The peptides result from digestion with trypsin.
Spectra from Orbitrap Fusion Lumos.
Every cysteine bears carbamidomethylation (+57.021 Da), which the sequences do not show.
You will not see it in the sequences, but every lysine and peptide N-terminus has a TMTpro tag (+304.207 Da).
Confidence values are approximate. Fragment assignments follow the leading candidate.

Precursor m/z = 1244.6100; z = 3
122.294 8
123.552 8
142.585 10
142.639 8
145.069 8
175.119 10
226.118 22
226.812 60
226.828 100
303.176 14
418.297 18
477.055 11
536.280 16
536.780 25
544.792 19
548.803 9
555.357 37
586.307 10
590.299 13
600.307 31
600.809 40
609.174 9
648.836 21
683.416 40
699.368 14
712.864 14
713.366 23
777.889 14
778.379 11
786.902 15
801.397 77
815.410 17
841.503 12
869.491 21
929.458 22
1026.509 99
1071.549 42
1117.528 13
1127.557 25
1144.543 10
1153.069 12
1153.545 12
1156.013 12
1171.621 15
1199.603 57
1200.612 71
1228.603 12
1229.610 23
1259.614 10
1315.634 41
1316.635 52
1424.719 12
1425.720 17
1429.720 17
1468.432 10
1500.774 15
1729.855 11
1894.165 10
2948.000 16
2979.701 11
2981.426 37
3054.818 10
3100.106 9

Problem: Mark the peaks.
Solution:
  175.119 y1 +R
  303.176 y2 +Q
  590.299 y4 +TW
  801.397 y6 +PN
  929.458 y7 +Q
  1026.509 y8 +P
  1127.557 y9 +T
  1228.603 y10 +T
  1315.634 y11 +S
  418.297 b1 +L
  555.357 b2 +H
  683.416 b3 +Q
  869.491 b4 +W
  1071.549 b6 +SD
  536.280 b6++
  1199.603 b7 +Q
  600.307 b7++
  648.836 b8++ +P
  1424.719 b9 +Q
  712.864 b9++
  777.889 b10-NH3++
  841.503 a4
  1171.621 a7
  226.118 internal QP
  600.809 b7++ iso1
  713.366 b9++ iso1
  1200.612 b7 iso1
  1316.635 y11 iso1
  1425.720 b9 iso1

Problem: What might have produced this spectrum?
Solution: LHQWSDQPQFGLDFDNALSTTPQPNTWQR - 99%

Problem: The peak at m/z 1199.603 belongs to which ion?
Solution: m/z 1199.603 corresponds to b7, i.e. the first 7 residues (LHQWSDQ), charge 1+.